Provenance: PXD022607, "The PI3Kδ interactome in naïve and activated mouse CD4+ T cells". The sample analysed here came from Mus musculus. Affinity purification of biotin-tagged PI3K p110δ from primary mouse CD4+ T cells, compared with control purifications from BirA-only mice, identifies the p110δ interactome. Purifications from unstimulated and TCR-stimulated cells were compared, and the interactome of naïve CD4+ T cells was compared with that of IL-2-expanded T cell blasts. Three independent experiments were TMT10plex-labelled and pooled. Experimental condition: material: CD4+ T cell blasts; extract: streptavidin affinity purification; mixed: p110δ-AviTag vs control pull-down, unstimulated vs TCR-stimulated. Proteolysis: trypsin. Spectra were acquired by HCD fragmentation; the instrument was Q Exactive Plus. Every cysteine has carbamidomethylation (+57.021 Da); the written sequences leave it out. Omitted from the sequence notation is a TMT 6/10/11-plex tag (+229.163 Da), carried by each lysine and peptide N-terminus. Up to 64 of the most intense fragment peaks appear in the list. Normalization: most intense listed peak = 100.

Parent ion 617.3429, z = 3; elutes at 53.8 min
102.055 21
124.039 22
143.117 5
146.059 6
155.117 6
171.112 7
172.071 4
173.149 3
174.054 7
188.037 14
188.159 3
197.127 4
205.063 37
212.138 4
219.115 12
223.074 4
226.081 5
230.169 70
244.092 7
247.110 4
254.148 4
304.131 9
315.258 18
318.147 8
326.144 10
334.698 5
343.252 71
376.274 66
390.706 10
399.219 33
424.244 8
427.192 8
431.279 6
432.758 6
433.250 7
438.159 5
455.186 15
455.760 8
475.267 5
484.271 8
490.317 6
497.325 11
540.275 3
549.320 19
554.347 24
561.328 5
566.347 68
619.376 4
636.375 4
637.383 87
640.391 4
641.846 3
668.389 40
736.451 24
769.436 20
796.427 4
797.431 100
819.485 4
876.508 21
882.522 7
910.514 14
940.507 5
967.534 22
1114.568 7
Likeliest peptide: LPGGNEIGM[Oxidation]VAW[Trp->Kynurenin]K
Conf.: 90%
Mods: oxidation on M9 and oxidation to kynurenine on W12 | Calculated mass: 1849.0174 Da | Precursor error: -5.7 ppm | Backbone bonds with an ion: 11 of 12 | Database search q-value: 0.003 | From protein: Acetyl-CoA carboxylase 1 (Acaca, Q5SWU9) | Residues: 1650-1662 | Organism: Mus musculus | Measured neutral mass: 1849.007 Da | Order not fixed by the main ion series: P2-G3
Peak assignments:
b6	797.431
y3	637.383
b1	343.252
tag ion	230.169
y2	566.347
y1	376.274
b5	668.389
GM[Oxidation] internal	205.063
y4	736.451
b4	554.347
b8	967.534
y6-CH4SO	876.508
imm. E	102.055
a6	769.436
y2-NH3	549.320
a1	315.258
PGGNE internal	455.186
b7	910.514
M[Oxidation]V-CO internal	219.115
b3	497.325
PGGN internal	326.144
GM[Oxidation]V internal	304.131
IGM[Oxidation] internal	318.147
NE internal	244.092
IG internal	171.112
a7	882.522
b9	1114.568
y6	940.507
NE-H2O internal	226.081
IG-CO internal	143.117
y3-H2O	619.376
a5	640.391
GN internal	172.071
y5-CH4SO	819.485
M[Oxidation]V internal	247.110